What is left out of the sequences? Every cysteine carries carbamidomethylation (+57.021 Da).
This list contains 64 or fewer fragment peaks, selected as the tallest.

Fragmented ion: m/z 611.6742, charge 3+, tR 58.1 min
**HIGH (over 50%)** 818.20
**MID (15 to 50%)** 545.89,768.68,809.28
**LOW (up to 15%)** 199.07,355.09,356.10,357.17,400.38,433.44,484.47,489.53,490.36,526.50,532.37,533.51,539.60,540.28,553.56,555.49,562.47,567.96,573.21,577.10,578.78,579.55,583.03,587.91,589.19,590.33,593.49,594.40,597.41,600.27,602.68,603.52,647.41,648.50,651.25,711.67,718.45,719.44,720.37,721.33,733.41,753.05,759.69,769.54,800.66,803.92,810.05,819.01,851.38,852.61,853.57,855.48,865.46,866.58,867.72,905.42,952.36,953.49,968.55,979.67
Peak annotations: y5 = 532.37 | y6 +D = 647.41 | y7 +A = 718.45 | y8 +F = 865.46 | y11(2+) +GEI = 583.03 | y14(2+) +NKE = 768.68 | y15(2+) +V = 818.20 | y16(2+) +V = 867.72 | b2 +VV = 199.07 | b5 +VNK = 540.28 | b8 +EGE = 855.48 | b9 +I = 968.55 | y8(2+) or y4 = 433.44 | y15-H2O(2+) or y15-NH3(2+) = 809.28 | y6 M+1 = 648.50 | y7 M+1 = 719.44 | y8 M+1 = 866.58
Leading candidate: VVVNKEGEIFADVTGKK, probability 0.99
Modified residues: none | Elemental formula: C82H137N21O26 | Precursor mass error: -2.0 ppm | Share of listed intensity explained: 51% | Bonds covered: 10 of 16 | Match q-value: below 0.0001 | Neutral mass: 1832.001 Da | Order taken from the database: N4-K5, G7-E8, V13-K17

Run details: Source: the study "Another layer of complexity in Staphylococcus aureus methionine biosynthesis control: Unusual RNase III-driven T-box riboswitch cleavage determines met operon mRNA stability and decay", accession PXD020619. The sample is from Staphylococcus aureus subsp. aureus str. Newman. The sample: strain: Newman; material: cells; medium: chemically defined medium without methionine; treatment: methionine addition after methionine deprivation; dose: 10 mM methionine; time: 60 min after methionine addition; method: Orbitrap Elite, label-free. The digestion used trypsin. The fragments were produced by CID. Fragment m/z values are accurate only to about 0.5.